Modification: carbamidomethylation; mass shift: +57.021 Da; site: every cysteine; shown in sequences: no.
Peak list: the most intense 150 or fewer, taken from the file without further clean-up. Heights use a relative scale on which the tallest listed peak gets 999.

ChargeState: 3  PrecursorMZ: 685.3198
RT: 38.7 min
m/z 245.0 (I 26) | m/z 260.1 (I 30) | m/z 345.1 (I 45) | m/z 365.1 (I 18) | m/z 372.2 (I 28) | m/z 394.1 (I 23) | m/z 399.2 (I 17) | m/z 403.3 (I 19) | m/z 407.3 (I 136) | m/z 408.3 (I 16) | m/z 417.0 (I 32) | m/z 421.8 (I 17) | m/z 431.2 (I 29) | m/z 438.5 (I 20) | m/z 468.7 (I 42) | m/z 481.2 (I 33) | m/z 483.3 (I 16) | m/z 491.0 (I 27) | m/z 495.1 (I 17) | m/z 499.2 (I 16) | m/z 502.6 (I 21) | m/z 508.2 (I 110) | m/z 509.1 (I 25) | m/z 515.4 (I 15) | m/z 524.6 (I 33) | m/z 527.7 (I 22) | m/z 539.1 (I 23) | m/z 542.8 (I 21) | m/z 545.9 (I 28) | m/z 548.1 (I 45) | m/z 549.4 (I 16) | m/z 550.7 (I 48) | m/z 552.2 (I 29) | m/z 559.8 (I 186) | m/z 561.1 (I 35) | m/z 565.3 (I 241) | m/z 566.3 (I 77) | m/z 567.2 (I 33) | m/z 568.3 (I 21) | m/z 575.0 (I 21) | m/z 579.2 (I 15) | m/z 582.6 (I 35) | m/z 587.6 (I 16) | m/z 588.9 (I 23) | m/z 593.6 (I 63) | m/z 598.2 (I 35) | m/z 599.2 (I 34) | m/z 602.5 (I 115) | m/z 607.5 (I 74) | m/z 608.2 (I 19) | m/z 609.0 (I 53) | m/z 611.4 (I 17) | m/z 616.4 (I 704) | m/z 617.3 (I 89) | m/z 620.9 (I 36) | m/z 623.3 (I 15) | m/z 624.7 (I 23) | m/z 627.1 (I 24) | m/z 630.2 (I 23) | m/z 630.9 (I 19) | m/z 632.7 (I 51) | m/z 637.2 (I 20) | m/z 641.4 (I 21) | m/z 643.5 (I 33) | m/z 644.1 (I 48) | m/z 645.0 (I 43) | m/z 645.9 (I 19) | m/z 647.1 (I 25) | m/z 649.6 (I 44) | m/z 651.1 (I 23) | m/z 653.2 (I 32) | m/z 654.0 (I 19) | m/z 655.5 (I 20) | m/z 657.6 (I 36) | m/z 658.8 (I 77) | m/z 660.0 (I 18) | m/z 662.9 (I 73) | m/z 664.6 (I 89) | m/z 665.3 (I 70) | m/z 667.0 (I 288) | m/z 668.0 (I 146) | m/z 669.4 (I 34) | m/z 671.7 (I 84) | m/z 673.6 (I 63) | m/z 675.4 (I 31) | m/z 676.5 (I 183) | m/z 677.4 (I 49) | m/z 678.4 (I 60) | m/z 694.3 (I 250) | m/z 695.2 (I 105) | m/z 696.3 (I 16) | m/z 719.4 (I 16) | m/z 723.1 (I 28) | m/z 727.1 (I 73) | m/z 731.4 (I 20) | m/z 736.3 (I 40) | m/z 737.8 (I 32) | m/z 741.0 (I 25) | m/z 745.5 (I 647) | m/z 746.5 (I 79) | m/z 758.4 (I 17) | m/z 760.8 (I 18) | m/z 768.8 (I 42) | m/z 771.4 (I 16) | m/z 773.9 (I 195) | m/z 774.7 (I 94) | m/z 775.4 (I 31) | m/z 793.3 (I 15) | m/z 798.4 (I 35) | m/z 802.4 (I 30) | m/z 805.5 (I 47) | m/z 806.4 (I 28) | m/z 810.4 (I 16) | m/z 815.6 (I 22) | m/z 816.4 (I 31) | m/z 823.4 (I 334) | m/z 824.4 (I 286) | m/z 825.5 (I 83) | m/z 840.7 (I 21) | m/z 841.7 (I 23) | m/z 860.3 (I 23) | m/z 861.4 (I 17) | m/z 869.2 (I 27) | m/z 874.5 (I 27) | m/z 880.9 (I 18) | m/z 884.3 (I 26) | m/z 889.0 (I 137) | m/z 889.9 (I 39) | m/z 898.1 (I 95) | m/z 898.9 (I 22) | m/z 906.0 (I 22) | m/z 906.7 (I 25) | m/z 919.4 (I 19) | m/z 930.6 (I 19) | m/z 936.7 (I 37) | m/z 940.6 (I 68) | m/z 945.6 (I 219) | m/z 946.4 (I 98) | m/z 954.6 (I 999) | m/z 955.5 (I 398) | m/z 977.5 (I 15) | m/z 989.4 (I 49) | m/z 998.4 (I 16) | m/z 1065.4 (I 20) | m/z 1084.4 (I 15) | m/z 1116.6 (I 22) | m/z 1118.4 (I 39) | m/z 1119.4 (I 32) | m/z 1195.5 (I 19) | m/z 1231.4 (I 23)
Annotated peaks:
m/z 260.1: y2 +IK
m/z 407.3: y3 +F
m/z 508.2: y4 +T
m/z 565.3: y5 +G
m/z 694.3: y6 +E
m/z 823.4: y7 +E
m/z 775.4: y13++
m/z 245.0: b2 +DE
m/z 860.3: b7
m/z 989.4: b8 +E
m/z 1118.4: b9 +E
m/z 559.8: b9++
m/z 616.4: b10++ +L
m/z 745.5: b12++ +EE
m/z 773.9: b13++ +G
m/z 898.1: b15++ +TF
m/z 954.6: b16++ +I
m/z 889.0: b15-H2O++
m/z 945.6: b16-H2O++
m/z 671.7: b11-H2O++ or y11++
m/z 408.3: y3 13C
m/z 509.1: y4 13C
m/z 566.3: y5 13C
m/z 1119.4: b9 13C
Likeliest peptide: DELM[Oxidation]HAFEELEEGTFIK
ID confidence: very strong, 99%
Elemental formula: C91H136N20O32S; Theoretical neutral mass: 2052.9350 Da; Backbone bonds with an ion: 12 of 16; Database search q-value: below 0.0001; Neutral mass: 2052.938 Da

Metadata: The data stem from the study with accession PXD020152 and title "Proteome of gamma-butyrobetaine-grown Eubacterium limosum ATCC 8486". The sample under study is from Eubacterium limosum. Recorded for this sample: strain: ATCC 8486; genome: CP019962.1; material: cells; treatment: gamma-butyrobetaine as growth substrate; dose: 50 mM; medium: defined anaerobic low salt medium. The protease used was trypsin. Mass spectrometer used: Orbitrap Fusion. Expect fragment mass errors of up to 0.5 m/z.